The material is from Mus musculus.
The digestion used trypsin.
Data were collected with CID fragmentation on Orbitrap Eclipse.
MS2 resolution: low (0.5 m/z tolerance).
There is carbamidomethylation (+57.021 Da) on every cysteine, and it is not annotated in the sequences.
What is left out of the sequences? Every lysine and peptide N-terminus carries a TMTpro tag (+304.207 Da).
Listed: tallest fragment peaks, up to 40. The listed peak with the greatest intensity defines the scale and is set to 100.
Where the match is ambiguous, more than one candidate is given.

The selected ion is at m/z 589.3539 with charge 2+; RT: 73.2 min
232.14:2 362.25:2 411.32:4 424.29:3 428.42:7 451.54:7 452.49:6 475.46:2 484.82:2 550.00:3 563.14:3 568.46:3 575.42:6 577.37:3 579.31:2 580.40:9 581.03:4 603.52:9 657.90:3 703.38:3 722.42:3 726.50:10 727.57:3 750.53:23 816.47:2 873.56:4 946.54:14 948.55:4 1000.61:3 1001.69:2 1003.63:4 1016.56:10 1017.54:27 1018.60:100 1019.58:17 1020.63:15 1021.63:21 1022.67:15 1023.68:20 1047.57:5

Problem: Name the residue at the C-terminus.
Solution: That is arginine (R).

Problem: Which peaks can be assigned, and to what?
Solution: 232.14 y2 | 362.25 b1 | 411.32 y4-NH3 | 428.42 y4 | 475.46 b2 | 580.40 precursor-H2O++ | 603.52 b3 | 703.38 y6 | 750.53 b4 | 816.47 y7 | 946.54 b6 | 1003.63 b7

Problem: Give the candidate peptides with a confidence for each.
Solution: GLQFPVGR
Reliability: 0.99

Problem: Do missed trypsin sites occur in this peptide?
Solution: Missed cleavages: none.

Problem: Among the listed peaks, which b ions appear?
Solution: b1, b2, b3, b4, b6 and b7.